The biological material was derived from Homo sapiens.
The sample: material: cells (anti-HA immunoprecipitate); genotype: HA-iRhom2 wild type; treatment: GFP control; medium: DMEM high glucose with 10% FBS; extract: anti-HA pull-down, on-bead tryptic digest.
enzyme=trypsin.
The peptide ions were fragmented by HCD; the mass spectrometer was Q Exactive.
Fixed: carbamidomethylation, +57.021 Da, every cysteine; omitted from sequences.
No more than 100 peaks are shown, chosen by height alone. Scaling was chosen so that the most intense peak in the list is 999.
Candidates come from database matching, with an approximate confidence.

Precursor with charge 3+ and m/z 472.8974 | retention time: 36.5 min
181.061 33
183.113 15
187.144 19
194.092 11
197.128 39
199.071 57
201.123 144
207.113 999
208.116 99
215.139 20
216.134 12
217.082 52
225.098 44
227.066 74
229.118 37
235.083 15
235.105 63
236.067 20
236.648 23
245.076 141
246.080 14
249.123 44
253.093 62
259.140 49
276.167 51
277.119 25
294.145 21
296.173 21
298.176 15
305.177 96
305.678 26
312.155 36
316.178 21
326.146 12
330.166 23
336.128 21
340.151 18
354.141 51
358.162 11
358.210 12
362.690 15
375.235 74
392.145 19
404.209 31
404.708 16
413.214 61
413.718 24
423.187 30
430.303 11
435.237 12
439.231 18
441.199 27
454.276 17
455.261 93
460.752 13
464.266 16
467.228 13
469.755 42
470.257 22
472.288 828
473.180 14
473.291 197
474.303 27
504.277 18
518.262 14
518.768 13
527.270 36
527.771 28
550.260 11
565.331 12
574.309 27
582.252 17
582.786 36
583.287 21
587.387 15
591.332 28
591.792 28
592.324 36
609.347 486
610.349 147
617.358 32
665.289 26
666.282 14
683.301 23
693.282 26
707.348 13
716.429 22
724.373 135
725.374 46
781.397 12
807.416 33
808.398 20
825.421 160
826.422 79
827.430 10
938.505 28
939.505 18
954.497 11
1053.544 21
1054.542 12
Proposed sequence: SFEDLTDHPVTR - firm
Modifications: none
Chemical formula: C61H93N17O22
Precursor error: +1.6 ppm
Matched intensity: 73%
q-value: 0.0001
Protein: Disintegrin and metalloproteinase domain-containing protein 17 (ADAM17, P78536)
Residues: 791-802
Observed mass: 1415.670 Da
Identified fragments: int(VT-H2O) (183.11) | int(LT-CO) (187.14) | int(PV) (197.13) | int(TD-H2O) (199.07) | int(VT) (201.12) | a2 (207.11) | a2 M+1 (208.12) | int(LT) (215.14) | int(TD) (217.08) | int(DH-CO) (225.10) | int(ED-H2O) (227.07) | int(DL) (229.12) | b2 (235.11) | y4++ (236.65) | int(ED) (245.08) | int(ED) M+1 (246.08) | int(FE-CO) (249.12) | int(DH) (253.09) | y2-NH3 (259.14) | y2 (276.17) | int(FE) (277.12) | y5-H2O++ (296.17) | int(PVT) (298.18) | y5++ (305.18) | y5++ M+1 (305.68) | int(DLT-H2O) (312.16) | int(DLT) (330.17) | int(TDH-H2O) (336.13) | int(EDL-H2O) (340.15) | int(TDH) (354.14) | int(EDL) (358.16) | y3-NH3 (358.21) | y6++ (362.69) | y3 (375.24) | int(FED) (392.15) | y7-H2O++ (404.21) | y7-H2O++ M+1 (404.71) | y7++ (413.21) | y7++ M+1 (413.72) | int(HPVT) (435.24) | y4-H2O (454.28) | y4-NH3 (455.26) | y8-H2O++ (460.75) | int(LTDH) (467.23) | y8++ (469.76) | y8++ M+1 (470.26) | y9-H2O++ (518.26) | y9-H2O++ M+1 (518.77) | y9++ (527.27) | y9++ M+1 (527.77) | y10-H2O++ (582.79) | y10-H2O++ M+1 (583.29) | y5-H2O (591.33) | y10++ (591.79) | y5-NH3 (592.32) | y5 (609.35) | y5 M+1 (610.35) | y6-NH3 (707.35) | y6 (724.37) | y6 M+1 (725.37) | y7-H2O (807.42) | y7-NH3 (808.40) | y7 (825.42) | y7 M+1 (826.42) | y7 M+2 (827.43) | y8 (938.51) | y8 M+1 (939.51)